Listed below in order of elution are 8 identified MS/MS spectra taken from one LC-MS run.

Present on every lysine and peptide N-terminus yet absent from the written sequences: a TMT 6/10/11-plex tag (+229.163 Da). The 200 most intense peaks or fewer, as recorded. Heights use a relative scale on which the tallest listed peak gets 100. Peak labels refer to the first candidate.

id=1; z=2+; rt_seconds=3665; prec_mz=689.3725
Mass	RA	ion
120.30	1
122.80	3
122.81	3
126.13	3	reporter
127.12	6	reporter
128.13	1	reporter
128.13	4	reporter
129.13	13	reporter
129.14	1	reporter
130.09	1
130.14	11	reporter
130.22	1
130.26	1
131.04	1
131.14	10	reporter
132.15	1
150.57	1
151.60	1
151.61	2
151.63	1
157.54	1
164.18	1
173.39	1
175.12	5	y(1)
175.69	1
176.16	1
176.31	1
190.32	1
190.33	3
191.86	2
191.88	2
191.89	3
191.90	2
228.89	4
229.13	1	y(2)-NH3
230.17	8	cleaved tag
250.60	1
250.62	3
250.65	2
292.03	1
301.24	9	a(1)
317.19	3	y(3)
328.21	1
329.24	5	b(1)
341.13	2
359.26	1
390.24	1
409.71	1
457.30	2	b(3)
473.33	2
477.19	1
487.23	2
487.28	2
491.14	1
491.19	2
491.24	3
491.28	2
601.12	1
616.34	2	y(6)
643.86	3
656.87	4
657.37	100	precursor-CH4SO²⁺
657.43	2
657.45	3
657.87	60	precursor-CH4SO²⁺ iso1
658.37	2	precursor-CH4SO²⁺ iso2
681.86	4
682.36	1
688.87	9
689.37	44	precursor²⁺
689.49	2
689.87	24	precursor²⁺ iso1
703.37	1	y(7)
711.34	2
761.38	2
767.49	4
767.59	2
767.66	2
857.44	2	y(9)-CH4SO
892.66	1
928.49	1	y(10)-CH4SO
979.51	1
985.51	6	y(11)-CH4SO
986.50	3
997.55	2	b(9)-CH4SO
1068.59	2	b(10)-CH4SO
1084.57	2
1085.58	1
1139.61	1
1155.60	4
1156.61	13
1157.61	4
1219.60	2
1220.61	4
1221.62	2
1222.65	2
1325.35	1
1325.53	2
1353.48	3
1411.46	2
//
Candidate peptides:
- VGAAM[Oxidation]SVAEAAR	high, 90%
Calculated monoisotopic mass: 1376.7285 Da
Share of listed intensity explained: 67%
Stretches of unproven order: G2-A3, A4-M5, V7-E9

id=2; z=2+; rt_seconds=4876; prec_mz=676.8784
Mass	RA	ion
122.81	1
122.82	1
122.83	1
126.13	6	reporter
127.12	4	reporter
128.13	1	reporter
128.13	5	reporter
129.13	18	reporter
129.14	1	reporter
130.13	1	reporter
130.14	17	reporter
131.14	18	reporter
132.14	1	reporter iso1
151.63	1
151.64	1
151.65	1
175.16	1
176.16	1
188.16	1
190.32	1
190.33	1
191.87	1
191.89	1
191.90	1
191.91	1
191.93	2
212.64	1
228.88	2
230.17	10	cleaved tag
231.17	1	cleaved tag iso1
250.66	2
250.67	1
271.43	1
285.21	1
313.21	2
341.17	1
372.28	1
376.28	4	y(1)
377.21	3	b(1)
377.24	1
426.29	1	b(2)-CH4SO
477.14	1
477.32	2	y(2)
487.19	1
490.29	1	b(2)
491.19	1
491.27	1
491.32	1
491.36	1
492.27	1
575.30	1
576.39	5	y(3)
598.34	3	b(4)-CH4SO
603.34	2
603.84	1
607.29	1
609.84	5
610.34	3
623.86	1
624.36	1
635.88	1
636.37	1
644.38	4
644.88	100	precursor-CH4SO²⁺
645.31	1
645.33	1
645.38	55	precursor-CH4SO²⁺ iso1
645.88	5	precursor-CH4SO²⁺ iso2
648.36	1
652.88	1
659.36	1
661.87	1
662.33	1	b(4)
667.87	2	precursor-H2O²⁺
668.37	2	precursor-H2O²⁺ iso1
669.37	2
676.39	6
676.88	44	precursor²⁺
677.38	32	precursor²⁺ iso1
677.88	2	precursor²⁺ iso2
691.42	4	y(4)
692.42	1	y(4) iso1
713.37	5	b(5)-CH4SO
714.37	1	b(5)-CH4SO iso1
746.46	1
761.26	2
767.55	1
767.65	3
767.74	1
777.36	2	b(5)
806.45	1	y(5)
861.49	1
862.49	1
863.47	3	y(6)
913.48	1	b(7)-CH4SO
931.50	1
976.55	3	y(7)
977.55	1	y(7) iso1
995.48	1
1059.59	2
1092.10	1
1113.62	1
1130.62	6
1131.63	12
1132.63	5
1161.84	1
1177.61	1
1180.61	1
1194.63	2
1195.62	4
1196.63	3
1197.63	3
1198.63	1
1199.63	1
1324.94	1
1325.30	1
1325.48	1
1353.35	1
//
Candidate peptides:
- M[Oxidation]LGDDVTK	high, 90%
Calculated monoisotopic mass: 1351.7423 Da
Share of listed intensity explained: 75%
Stretches of unproven order: none

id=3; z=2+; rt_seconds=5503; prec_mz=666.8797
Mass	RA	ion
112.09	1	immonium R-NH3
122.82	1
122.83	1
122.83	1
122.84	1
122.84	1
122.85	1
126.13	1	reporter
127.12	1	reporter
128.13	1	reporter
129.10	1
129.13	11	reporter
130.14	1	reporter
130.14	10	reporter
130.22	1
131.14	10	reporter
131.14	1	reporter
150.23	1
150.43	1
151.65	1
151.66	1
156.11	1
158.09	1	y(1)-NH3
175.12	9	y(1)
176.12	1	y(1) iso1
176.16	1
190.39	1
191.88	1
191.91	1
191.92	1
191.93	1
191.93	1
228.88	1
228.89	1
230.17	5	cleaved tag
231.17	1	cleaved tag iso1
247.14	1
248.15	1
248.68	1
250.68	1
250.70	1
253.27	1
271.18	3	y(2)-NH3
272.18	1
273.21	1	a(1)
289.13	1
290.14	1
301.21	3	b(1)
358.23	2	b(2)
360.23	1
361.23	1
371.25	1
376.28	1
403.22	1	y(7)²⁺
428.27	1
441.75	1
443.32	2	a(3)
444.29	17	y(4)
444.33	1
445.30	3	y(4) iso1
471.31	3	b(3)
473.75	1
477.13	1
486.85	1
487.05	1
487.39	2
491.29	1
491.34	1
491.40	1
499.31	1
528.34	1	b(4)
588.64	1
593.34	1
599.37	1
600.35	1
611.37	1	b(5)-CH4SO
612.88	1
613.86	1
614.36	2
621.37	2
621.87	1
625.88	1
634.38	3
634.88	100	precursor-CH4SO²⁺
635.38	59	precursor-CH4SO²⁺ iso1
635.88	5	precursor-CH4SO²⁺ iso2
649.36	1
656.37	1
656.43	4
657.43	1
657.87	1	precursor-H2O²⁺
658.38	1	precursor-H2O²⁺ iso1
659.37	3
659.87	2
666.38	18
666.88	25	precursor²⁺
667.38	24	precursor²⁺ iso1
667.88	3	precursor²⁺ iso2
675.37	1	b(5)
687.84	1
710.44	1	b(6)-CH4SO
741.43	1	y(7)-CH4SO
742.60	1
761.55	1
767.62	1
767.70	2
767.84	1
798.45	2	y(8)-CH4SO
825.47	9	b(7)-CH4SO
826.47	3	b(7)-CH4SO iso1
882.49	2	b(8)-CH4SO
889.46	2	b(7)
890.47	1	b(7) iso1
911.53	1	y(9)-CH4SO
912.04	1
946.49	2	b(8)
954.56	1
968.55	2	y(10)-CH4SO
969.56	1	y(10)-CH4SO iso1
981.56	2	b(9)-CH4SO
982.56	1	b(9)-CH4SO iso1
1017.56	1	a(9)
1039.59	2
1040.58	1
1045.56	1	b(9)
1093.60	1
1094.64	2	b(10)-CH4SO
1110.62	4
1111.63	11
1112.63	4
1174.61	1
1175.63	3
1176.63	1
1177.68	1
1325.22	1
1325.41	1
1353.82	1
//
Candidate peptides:
- AGLGM[Oxidation]VDGVLR	very high, 99%
Calculated monoisotopic mass: 1331.7434 Da
Share of listed intensity explained: 76%
Stretches of unproven order: V6-D7

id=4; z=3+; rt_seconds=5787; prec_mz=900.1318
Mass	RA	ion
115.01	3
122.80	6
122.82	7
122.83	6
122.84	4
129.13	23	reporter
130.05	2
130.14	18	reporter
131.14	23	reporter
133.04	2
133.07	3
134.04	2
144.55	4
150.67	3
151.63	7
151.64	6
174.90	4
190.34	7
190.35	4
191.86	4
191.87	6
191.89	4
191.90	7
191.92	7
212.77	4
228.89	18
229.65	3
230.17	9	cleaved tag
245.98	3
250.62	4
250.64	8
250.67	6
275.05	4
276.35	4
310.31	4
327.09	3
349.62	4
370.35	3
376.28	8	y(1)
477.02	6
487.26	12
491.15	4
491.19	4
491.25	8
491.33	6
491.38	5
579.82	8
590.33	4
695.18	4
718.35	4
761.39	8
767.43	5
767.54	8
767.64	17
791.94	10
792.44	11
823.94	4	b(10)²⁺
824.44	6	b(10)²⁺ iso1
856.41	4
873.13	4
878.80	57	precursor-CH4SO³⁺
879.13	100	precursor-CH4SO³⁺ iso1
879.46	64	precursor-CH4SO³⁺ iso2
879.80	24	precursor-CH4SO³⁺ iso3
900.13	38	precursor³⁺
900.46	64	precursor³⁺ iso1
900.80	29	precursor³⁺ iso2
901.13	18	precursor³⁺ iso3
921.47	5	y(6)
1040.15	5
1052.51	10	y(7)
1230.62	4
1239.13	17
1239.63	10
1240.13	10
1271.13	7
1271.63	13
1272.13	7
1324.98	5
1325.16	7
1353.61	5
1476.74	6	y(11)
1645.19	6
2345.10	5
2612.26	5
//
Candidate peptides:
- TEEEM[Oxidation]KPVLDMSDDEVK	high, 90%
Calculated monoisotopic mass: 2697.3697 Da
Share of listed intensity explained: 56%
Stretches of unproven order: T1-K6, P7-D10, S12-V16

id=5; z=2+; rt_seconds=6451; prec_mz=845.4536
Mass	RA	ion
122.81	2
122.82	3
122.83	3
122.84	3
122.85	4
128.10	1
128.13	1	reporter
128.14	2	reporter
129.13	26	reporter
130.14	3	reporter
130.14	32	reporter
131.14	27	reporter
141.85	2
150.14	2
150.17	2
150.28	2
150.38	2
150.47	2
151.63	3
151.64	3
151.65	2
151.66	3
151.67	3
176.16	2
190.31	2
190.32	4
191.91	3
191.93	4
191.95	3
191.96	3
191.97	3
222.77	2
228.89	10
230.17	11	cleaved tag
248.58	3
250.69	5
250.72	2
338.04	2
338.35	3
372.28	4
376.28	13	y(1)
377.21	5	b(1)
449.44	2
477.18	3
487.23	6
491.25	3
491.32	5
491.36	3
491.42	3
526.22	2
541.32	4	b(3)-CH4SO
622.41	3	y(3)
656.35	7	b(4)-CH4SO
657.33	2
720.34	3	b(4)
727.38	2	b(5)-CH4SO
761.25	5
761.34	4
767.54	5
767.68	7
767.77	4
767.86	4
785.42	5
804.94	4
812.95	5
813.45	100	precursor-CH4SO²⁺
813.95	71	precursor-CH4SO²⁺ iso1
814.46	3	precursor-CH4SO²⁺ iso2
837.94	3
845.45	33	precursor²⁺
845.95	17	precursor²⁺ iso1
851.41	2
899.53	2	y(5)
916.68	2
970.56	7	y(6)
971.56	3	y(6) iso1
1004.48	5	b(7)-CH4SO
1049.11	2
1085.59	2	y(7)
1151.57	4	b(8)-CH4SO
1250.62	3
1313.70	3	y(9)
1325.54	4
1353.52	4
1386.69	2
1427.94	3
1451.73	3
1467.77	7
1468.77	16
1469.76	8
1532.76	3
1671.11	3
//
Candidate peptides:
- M[Oxidation]IDDAYNFVK	high, 90%
Calculated monoisotopic mass: 1688.8849 Da
Share of listed intensity explained: 62%
Stretches of unproven order: I2-D3, Y6-N7, F8-V9

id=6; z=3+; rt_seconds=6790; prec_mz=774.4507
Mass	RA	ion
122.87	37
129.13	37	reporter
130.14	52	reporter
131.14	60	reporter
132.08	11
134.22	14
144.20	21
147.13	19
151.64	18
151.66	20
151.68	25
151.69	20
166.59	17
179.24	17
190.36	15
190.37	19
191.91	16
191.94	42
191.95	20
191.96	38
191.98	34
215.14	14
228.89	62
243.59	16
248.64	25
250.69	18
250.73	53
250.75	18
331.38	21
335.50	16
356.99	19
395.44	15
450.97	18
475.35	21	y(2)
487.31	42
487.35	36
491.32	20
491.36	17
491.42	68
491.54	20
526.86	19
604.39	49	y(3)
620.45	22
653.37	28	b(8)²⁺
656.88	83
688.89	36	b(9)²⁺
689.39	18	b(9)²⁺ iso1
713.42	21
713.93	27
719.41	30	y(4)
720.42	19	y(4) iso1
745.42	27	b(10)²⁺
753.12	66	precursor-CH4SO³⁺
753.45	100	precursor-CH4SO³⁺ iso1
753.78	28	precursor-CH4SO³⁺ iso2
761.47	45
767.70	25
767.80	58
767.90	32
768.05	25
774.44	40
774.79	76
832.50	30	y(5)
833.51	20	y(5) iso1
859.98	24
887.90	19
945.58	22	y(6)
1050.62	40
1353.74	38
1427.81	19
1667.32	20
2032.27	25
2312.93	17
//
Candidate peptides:
- M[Oxidation]KELGSNAAILDEVK	high, 90%
Calculated monoisotopic mass: 2320.3281 Da
Share of listed intensity explained: 29%
Stretches of unproven order: M1-A8, V14-K15

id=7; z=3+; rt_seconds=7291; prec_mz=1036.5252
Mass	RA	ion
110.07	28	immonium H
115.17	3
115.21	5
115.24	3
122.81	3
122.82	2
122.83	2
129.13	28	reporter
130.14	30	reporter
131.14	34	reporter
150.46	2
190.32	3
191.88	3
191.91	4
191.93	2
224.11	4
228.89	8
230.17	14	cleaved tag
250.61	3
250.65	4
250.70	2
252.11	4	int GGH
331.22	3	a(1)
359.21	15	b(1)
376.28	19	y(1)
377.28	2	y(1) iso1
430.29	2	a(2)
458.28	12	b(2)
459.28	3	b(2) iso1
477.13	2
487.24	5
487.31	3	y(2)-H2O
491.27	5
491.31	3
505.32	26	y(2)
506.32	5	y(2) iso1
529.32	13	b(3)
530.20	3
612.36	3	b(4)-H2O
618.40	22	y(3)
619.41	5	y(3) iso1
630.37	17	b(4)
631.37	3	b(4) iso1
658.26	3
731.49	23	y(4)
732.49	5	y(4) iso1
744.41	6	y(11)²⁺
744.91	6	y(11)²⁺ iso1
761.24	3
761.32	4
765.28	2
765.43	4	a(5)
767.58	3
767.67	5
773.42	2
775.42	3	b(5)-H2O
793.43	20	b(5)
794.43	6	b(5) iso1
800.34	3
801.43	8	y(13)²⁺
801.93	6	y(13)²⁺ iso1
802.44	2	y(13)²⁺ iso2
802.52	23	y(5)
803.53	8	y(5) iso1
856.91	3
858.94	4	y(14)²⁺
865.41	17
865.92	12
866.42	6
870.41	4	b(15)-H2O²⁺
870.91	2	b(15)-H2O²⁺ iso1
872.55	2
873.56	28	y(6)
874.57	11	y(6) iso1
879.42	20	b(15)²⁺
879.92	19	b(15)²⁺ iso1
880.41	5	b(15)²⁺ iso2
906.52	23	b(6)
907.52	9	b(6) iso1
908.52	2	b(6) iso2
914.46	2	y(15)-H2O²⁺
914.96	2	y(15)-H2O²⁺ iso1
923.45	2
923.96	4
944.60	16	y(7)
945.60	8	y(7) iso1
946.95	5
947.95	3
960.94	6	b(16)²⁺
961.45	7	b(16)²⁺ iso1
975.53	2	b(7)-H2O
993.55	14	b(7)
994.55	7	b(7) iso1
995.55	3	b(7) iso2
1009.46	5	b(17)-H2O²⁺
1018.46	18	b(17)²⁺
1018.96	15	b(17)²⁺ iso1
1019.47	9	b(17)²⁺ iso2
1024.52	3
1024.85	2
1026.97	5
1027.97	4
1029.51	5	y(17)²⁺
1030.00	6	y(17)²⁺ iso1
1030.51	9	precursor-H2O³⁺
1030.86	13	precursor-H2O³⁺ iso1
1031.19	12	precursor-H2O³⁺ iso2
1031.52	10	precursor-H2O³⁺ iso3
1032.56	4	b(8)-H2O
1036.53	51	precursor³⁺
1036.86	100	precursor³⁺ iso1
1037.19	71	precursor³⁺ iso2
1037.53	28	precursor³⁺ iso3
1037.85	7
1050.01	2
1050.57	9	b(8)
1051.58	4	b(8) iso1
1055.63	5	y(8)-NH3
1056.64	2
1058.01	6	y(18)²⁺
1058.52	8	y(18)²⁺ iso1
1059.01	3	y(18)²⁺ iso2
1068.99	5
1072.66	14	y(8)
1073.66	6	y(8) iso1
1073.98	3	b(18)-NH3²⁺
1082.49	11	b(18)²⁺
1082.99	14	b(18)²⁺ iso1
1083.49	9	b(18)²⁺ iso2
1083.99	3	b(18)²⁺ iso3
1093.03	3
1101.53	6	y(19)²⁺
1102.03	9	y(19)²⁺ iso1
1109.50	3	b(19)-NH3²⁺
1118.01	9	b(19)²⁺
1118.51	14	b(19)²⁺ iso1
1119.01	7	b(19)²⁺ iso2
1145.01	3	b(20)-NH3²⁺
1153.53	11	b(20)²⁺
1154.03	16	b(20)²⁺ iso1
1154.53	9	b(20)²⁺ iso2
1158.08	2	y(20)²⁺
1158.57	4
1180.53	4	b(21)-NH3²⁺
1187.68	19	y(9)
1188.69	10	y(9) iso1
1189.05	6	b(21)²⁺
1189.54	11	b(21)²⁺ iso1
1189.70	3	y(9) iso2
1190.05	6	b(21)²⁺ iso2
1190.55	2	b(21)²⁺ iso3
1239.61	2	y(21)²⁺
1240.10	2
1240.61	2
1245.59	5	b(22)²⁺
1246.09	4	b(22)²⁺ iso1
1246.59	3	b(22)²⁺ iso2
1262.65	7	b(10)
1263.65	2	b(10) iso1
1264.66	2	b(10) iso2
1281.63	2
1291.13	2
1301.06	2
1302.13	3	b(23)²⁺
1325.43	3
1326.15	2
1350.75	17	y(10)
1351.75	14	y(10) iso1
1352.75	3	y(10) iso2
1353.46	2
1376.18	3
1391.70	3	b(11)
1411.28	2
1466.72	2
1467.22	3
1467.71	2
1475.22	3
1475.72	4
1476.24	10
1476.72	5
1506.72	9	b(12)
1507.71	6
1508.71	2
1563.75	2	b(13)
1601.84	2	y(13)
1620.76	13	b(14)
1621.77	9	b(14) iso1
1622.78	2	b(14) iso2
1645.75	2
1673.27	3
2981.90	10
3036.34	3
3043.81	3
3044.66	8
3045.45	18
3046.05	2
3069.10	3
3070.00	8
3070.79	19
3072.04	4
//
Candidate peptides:
- EVATYLSGPDEDGGHYDQAAALIEK	very high, 99%
Calculated monoisotopic mass: 3106.5501 Da
Share of listed intensity explained: 80%
Stretches of unproven order: P9-D10

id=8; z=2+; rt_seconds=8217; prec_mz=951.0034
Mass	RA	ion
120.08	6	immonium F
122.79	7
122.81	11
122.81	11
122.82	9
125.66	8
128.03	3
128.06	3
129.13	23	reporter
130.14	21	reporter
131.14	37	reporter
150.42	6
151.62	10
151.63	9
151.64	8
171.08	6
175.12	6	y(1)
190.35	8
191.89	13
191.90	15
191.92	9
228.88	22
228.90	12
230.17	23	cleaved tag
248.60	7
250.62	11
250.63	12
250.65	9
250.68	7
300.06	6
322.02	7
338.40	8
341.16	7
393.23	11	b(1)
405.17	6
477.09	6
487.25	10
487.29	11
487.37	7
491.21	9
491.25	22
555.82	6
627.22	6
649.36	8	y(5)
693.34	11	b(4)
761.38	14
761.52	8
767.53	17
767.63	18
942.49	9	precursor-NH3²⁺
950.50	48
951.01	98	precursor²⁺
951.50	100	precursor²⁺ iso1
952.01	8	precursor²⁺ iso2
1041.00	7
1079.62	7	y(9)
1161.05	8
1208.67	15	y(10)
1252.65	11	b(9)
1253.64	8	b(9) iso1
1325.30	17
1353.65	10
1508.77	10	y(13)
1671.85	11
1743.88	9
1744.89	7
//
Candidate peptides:
- YANDEAFVIPTLYR	high, 90%
Calculated monoisotopic mass: 1899.9934 Da
Share of listed intensity explained: 45%
Stretches of unproven order: A2-D4, A6-I9, P10-Y13

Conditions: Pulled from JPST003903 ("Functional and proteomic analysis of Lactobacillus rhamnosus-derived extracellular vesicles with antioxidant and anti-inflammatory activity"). Material from Lacticaseibacillus rhamnosus was analysed. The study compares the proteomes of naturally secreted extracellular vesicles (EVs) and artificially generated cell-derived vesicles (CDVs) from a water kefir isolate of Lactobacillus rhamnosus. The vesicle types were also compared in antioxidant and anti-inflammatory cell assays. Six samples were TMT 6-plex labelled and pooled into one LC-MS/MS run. Sample conditions: strain: BS-Pro-8 (KCTC 15876BP); material: bacterial vesicles (extracellular vesicles and cell-derived vesicles, pooled); method: TMT 6-plex, nano-LC C18, Orbitrap Exploris 480; tmt channels: extracellular vesicles and cell-derived vesicles. Protease: trypsin. Fragmentation method: HCD.